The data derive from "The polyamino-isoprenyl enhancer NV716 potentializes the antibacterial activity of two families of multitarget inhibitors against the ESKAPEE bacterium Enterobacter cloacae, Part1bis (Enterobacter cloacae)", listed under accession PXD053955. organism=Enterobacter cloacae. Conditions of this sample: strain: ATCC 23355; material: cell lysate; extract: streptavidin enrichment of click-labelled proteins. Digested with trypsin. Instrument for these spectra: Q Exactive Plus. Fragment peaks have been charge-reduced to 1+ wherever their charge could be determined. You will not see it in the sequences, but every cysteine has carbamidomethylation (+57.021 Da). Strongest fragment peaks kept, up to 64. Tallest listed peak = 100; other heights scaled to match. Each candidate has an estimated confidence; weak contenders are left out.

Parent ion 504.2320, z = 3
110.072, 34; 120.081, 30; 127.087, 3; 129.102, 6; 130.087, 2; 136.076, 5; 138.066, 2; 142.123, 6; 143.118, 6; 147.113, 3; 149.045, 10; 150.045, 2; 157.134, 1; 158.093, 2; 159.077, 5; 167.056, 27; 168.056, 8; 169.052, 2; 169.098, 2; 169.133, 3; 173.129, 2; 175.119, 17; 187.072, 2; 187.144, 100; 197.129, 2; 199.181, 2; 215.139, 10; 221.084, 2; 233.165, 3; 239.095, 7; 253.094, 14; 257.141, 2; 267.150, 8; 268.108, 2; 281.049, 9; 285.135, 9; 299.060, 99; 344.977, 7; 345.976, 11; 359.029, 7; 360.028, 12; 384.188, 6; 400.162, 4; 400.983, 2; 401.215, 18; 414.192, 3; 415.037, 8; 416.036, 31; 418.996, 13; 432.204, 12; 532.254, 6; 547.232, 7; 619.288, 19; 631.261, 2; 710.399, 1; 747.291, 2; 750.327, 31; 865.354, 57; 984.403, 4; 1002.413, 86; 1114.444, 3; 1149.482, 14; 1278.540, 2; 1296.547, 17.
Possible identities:
1. TIFFHDMSMPER [99%]
Modified residues: none | Elemental formula: C67H99N17O19S2 | Explained intensity: 60% | Bonds covered: 9 of 11 | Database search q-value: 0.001 | Neutral mass: 1509.674 Da | Specificity: one end was not made by the enzyme
Peak identities:
110.072, 34 = imm. H; 120.081, 30 = imm. F; 127.087, 3 = unassigned; 129.102, 6 = unassigned; 130.087, 2 = unassigned; 136.076, 5 = unassigned; 138.066, 2 = unassigned; 142.123, 6 = unassigned; 143.118, 6 = unassigned; 147.113, 3 = unassigned; 149.045, 10 = unassigned; 150.045, 2 = unassigned; 157.134, 1 = unassigned; 158.093, 2 = y1-NH3; 159.077, 5 = unassigned; 167.056, 27 = unassigned; 168.056, 8 = unassigned; 169.052, 2 = unassigned; 169.098, 2 = unassigned; 169.133, 3 = unassigned; 173.129, 2 = unassigned; 175.119, 17 = y1; 187.072, 2 = unassigned; 187.144, 100 = a2; 197.129, 2 = b2-H2O; 199.181, 2 = unassigned; 215.139, 10 = b2; 221.084, 2 = unassigned; 233.165, 3 = unassigned; 239.095, 7 = unassigned; 253.094, 14 = internal HD; 257.141, 2 = internal FH-CO; 267.150, 8 = unassigned; 268.108, 2 = unassigned; 281.049, 9 = unassigned; 285.135, 9 = internal FH; 299.060, 99 = unassigned; 344.977, 7 = unassigned; 345.976, 11 = unassigned; 359.029, 7 = unassigned; 360.028, 12 = unassigned; 384.188, 6 = y3-NH3; 400.162, 4 = internal FHD; 400.983, 2 = unassigned; 401.215, 18 = y3; 414.192, 3 = unassigned; 415.037, 8 = unassigned; 416.036, 31 = unassigned; 418.996, 13 = unassigned; 432.204, 12 = internal FFH; 532.254, 6 = y4; 547.232, 7 = internal FFHD; 619.288, 19 = y5; 631.261, 2 = unassigned; 710.399, 1 = unassigned; 747.291, 2 = unassigned; 750.327, 31 = y6; 865.354, 57 = y7; 984.403, 4 = y8-H2O; 1002.413, 86 = y8; 1114.444, 3 = unassigned; 1149.482, 14 = y9; 1278.540, 2 = y10-H2O; 1296.547, 17 = y10.